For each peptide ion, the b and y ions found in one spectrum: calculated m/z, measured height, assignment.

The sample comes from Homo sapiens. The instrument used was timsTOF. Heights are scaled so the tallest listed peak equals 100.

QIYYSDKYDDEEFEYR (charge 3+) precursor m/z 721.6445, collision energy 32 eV
242.150:23[b2]  307.650:21[y4^2+]  338.182:28[y2]
372.172:29[y5^2+]  436.693:44[y6^2+]  467.225:19[y3]
568.277:31[b4]  614.293:28[y4]  697.299:24[y10^2+]
743.336:38[y5]  754.812:30[y11^2+]  798.328:100[y12^2+]
872.378:20[y6]  879.860:26[y13^2+]  961.392:47[y14^2+]
987.405:23[y7]  1017.934:16[y15^2+]  1102.432:16[y8]
1265.496:20[y9]

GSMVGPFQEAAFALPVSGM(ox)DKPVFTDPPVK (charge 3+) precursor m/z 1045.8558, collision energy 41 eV
375.170:57[b4]  432.191:21[b5]  440.287:100[y4]
676.312:48[b7]  695.358:50[y12^2+]  767.385:46[y14^2+]
804.371:38[b8]  865.445:72[y16^2+]  921.987:47[y17^2+]
933.413:60[b9]  957.506:54[y18^2+]  999.551:42[y9]
1004.451:31[b10]  1031.040:55[y19^2+]  1066.558:32[y20^2+]
1075.488:38[b11]  1102.077:76[y21^2+]  1167.069:70[b23^2+]
1222.556:23[b12]  1304.162:34[y24^2+]  1381.199:51[y26^2+]
1406.677:25[b14]

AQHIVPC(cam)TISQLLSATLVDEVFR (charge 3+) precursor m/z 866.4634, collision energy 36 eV
322.187:15[y2]  337.162:46[b3]  421.256:26[y3]
450.246:33[b4]  454.226:33[b8^2+]  489.766:12[y8^2+]
510.768:35[b9^2+]  549.314:100[b5]  550.298:75[y4]
554.284:39[b10^2+]  618.314:100[b11^2+]  625.343:13[y11^2+]
646.367:22[b6]  665.325:59[y5]  674.856:85[b12^2+]
731.398:50[b13^2+]  745.914:3[y13^2+]  764.394:100[y6]
774.914:23[b14^2+]  789.430:22[y14^2+]  806.398:15[b7]
810.432:21[b15^2+]  860.956:22[b16^2+]  877.478:57[y7]
907.445:7[b8]  917.498:3[b17^2+]  967.032:38[b18^2+]
978.525:30[y8]  1020.530:23[b9]  1024.546:23[b19^2+]
1025.038:3[y18^2+]  1049.563:44[y9]  1089.067:34[b20^2+]
1107.562:7[b10]  1136.595:58[y10]  1138.601:19[b21^2+]
1199.644:24[y21^2+]  1235.620:10[b11]  1249.679:31[y11]
1348.704:8[b12]  1362.763:9[y12]

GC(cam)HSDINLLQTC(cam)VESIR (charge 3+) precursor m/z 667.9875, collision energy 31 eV
375.235:36[y3]  432.716:63[y7^2+]  504.278:74[y4]
505.740:64[b9^2+]  557.177:54[b5]  620.293:68[b11^2+]
763.377:43[y6]  784.304:48[b7]  864.424:100[y7]
897.388:33[b8]  992.483:18[y8]  1010.472:21[b9]
1105.567:31[y9]

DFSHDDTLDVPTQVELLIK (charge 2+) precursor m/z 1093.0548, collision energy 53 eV
714.476:100[y6]  717.247:83[b6]  818.295:60[b7]
842.535:10[y7]  1046.406:54[b9]  1145.475:69[b10]

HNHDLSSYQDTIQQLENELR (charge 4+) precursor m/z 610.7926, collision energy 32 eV
389.168:69[b3]  396.175:43[b7^2+]  417.246:72[y3]
477.707:68[b8^2+]  504.195:20[b4]  515.270:48[y8^2+]
531.289:59[y4]  541.736:46[b9^2+]  599.250:97[b10^2+]
617.279:67[b5]  649.773:100[b11^2+]  660.331:63[y5]
704.311:51[b6]  706.315:41[b12^2+]  773.415:74[y6]
791.343:38[b7]  901.474:41[y7]  954.406:46[b8]
955.437:29[b16^2+]  1029.532:34[y8]  1082.465:42[b9]
1142.616:34[y9]  1197.492:36[b10]  1298.540:26[b11]

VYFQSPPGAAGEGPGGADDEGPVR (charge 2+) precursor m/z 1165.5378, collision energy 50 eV
263.139:100[b2]  371.240:71[y3]  410.207:45[b3]
428.262:36[y4]  538.266:69[b4]  557.304:28[y5]
625.298:6[b5]  672.331:15[y6]  722.351:65[b6]
787.358:23[y7]  858.395:20[y8]  876.425:44[b8]
947.462:33[b9]  972.438:19[y10]  1018.499:14[b10]
1069.491:44[y11]  1126.512:35[y12]  1204.563:52[b12]
1255.555:27[y13]  1261.585:6[b13]  1312.576:15[y14]
1383.614:23[y15]  1415.659:19[b15]  1511.672:23[y17]
1608.725:27[y18]

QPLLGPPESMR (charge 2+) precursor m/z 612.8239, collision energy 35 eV
306.159:18[y2]  339.203:24[b3]  393.191:24[y3]
452.287:41[b4]  509.308:23[b5]  522.234:19[y4]
619.287:96[y5]  716.340:72[y6]  773.361:100[y7]
886.445:52[y8]  999.529:27[y9]  1096.582:6[y10]

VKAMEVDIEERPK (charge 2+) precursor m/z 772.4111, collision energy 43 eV
244.166:51[y2]  658.352:54[y5]  771.436:100[y6]
773.386:72[b7]  886.463:60[y7]  886.470:26[b8]
985.531:73[y8]

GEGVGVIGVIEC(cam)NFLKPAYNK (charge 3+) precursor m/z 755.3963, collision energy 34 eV
187.071:100[b2]  343.161:52[b4]  424.219:62[y3]
499.251:88[b6]  592.309:75[y5]  612.335:69[b7]
720.404:16[y6]  748.882:22[y12^2+]  768.425:40[b9]
798.416:67[y13^2+]  826.927:55[y14^2+]  833.488:41[y7]
883.469:50[y15^2+]  933.003:61[y16^2+]  961.514:30[y17^2+]
1011.048:43[y18^2+]  1039.559:58[y19^2+]  1170.582:37[b12]
1652.846:27[y14]

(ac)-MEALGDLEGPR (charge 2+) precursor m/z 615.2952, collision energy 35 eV
272.172:34[y2]  303.101:100[b2]  329.193:4[y3]
374.138:24[b3]  458.236:38[y4]  571.320:41[y5]
686.347:36[y6]  743.368:80[y7]  856.452:26[y8]
927.489:39[y9]  1056.532:11[y10]

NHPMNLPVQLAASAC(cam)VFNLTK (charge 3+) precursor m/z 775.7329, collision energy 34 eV
361.245:71[y3]  476.750:76[y8^2+]  480.202:21[b4]
516.258:91[b9^2+]  572.800:59[b10^2+]  608.319:100[b11^2+]
622.356:70[y5]  643.837:85[b12^2+]  647.845:66[y12^2+]
707.329:32[b6]  852.421:51[b16^2+]  881.455:35[y7]
903.451:89[b8]  952.492:25[y8]  1031.509:68[b9]
1039.519:20[b19^2+]  1039.524:41[y9]  1110.561:31[y10]
1181.598:90[y11]